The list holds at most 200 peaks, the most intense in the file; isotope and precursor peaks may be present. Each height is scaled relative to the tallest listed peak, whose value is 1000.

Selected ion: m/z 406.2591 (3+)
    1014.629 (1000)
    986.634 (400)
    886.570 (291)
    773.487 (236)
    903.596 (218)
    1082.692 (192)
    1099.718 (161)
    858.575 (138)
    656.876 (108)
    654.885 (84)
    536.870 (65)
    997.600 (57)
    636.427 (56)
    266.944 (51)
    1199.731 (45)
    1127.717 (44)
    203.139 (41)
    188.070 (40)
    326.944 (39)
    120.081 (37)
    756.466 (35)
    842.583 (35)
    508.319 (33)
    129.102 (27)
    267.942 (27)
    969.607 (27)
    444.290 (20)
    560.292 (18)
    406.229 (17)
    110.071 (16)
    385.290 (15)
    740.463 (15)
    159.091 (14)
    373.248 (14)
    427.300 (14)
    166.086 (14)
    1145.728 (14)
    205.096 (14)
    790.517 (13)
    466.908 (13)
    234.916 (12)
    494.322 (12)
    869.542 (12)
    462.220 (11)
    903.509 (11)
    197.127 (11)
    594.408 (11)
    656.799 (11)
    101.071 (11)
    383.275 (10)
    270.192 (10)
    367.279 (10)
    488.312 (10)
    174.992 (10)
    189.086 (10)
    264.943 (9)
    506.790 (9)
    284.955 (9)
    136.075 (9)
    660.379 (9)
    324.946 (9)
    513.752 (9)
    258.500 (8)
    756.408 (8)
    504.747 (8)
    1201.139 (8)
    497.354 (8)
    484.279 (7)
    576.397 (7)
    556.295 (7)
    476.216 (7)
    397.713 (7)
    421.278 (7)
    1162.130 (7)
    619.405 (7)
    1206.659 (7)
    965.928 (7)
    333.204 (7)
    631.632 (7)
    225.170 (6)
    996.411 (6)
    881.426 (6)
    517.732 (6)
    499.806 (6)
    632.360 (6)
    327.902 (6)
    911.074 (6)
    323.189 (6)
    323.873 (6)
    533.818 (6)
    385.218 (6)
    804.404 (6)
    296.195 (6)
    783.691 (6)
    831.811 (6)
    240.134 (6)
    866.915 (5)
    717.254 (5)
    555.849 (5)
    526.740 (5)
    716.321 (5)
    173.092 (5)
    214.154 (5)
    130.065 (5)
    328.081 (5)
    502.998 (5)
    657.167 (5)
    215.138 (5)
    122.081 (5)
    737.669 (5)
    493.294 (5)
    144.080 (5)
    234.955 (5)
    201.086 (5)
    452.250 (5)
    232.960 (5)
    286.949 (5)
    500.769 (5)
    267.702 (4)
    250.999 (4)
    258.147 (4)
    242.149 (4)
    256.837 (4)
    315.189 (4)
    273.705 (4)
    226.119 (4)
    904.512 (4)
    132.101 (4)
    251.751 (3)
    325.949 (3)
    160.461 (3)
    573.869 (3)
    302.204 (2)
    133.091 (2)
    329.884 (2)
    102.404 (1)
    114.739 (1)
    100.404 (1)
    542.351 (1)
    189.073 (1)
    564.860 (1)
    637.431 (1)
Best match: RIIPRHLQLA - very strong, 99%
PTMs: none; Elemental formula: C55H97N19O12; Calculated monoisotopic mass: 1215.7564 Da; Mass error: -0.8 ppm; Explained intensity: 59%; Bond coverage: 7 of 9; Measured neutral mass: 1215.755 Da; Stretches of unproven order: R1-I2, P4-R5
What each peak is: 101.071: imm. Q, 110.071: imm. H, 203.139: y2, 214.154: internal LQ-CO, 242.149: internal LQ, 270.192: b2, 383.275: b3, 555.849: b9-NH3++, 619.405: b5-NH3, 632.360: internal PRHLQ, 636.427: b5, 637.431: b5 13C, 756.466: b6-NH3, 773.487: b6, 858.575: a7, 869.542: b7-NH3, 886.570: b7, 986.634: a8, 997.600: b8-NH3, 1014.629: b8, 1099.718: a9, 1127.717: b9

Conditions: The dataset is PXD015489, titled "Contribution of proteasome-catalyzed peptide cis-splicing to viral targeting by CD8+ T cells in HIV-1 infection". Sample source (organism): Homo sapiens. Cells lysed, HLA-I complexes immunoprecipitated with W6/32, peptides acid-eluted, RP-HPLC fractionated (odd/even pools without beta2-microglobulin), label-free LC-MS/MS on Orbitrap Fusion Lumos with de novo sequencing. Sample details: strain: C8166; material: T cell line cells; treatment: HIV-1 IIIB infection; extract: HLA class I-bound peptides (W6/32 immunoprecipitation). Data were acquired on peptides that had not been treated with a protease. Acquisition instrument: Orbitrap Fusion Lumos.